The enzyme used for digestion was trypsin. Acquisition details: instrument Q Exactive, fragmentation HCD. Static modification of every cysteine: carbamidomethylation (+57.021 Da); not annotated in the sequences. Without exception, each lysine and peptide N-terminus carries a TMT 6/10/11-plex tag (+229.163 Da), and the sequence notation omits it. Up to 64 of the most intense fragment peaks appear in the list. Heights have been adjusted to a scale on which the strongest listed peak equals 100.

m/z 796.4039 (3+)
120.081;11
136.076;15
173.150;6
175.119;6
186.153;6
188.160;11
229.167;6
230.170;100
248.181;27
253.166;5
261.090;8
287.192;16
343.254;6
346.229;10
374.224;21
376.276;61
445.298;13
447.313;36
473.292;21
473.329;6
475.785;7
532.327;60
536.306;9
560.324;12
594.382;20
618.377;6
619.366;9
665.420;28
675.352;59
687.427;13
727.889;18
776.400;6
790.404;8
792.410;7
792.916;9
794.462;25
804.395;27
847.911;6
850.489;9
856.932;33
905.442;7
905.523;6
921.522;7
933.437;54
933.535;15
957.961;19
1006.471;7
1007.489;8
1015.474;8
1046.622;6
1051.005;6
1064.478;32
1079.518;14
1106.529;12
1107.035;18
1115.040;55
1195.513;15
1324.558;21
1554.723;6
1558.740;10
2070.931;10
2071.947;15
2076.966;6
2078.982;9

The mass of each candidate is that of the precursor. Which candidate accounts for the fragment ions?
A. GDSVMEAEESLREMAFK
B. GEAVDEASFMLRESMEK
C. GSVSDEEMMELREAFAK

Choose C, GSVSDEEMMELREAFAK. Per candidate, the matched b and y ions number 5 for A, 5 for B and 24 for C.

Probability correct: 0.99
Fragment assignments: y1 (376.276) | y2 (447.313) | y3 (594.382) | y4 (665.420) | y5 (794.462) | y6++ (475.785) | y7++ (532.327) | y10++ (727.889) | y11++ (792.410) | y12++ (856.932) | y14++ (957.961) | y15++ (1007.489) | y16++ (1051.005) | b1 (287.192) | b2 (374.224) | b3 (473.292) | b4 (560.324) | b5 (675.352) | b6 (804.395) | b7 (933.437) | b8 (1064.478) | b9 (1195.513) | b10 (1324.558) | b16++ (1006.471) | y6-NH3 (933.535) | y7-NH3 (1046.622) | y13-H2O++ (905.442) | a2 (346.229) | a3 (445.298) | a6 (776.400) | parent-H2O+++ (790.404) | int EM (261.090) | Imm-F (120.081) | whole tag (230.170) | y11++ iso1 (792.916)